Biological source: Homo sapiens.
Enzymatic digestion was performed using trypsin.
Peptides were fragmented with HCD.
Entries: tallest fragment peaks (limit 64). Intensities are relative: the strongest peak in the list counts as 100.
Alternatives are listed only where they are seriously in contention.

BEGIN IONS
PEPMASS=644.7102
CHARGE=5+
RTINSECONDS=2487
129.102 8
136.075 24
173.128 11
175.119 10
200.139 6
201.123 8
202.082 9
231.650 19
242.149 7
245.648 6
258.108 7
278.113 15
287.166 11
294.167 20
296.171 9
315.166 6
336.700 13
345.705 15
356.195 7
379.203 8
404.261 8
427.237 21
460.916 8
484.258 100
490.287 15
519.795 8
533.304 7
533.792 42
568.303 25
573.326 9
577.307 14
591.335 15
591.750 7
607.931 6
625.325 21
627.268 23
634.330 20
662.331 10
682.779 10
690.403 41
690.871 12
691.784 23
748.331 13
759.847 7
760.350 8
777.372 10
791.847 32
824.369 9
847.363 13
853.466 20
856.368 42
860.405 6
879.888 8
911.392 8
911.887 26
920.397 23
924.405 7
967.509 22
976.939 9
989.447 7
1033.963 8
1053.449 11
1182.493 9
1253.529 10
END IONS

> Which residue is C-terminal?
Arginine (R)

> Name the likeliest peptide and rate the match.
1. RHPVTVYNVSNLQESLEAEEM[Oxidation]DEETKR - 99%

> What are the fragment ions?
484.258 (b8^2), 856.368 (y14^2), 533.792 (b9^2), 690.403 (b6), 791.847 (y13^2), 911.887 (y15-NH3^2), 568.303 (b10-H2O^2), 136.075 (imm. Y), 920.397 (y15^2), 627.268 (y10^2), 691.784 (y11^2), 967.509 (b8), 427.237 (b7^2), 625.325 (b11-H2O^2), 294.167 (b2), 634.330 (b11^2), 853.466 (b7), 490.287 (b4), 278.113 (int(YN)), 591.335 (b5), 345.705 (b6^2), 577.307 (b10^2), 336.700 (b6-H2O^2), 748.331 (y12^2), 847.363 (y14-H2O^2), 690.871 (b12^2), 173.128 (int(VT-CO)), 1053.449 (y8), 287.166 (b5-H2O^2), 682.779 (y11-H2O^2), 175.119 (y1), 1253.529 (y10), 777.372 (y6), 202.082 (int(SN)), 296.171 (b5^2), 573.326 (b5-H2O), 824.369 (y14-CH4SO^2), 1182.493 (y9), 976.939 (y16^2), 460.916 (b12^3), 911.392 (y15-H2O^2), 201.123 (int(VT)), 1033.963 (y17^2), 404.261 (y3), 760.350 (y6-NH3), 759.847 (y13-CH4SO^2), 924.405 (y7), 591.750 (y9^2), 989.447 (y8-CH4SO), 242.149 (int(LQ)), 258.108 (int(QE)), 356.195 (b9^3), 533.304 (y4), 315.166 (int(SNL)), 860.405 (y7-CH4SO), 245.648 (b4^2)

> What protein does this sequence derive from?
Zinc finger FYVE domain-containing protein 1 (ZFYVE1, Q9HBF4), residues 115 to 141.

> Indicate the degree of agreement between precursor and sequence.
m/z (calc) = 644.7103; error = -0.1 ppm.

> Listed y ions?
y1, y3, y4, y6, y7, y8, y9, y10, y11, y12, y13, y14, y15, y16 and y17.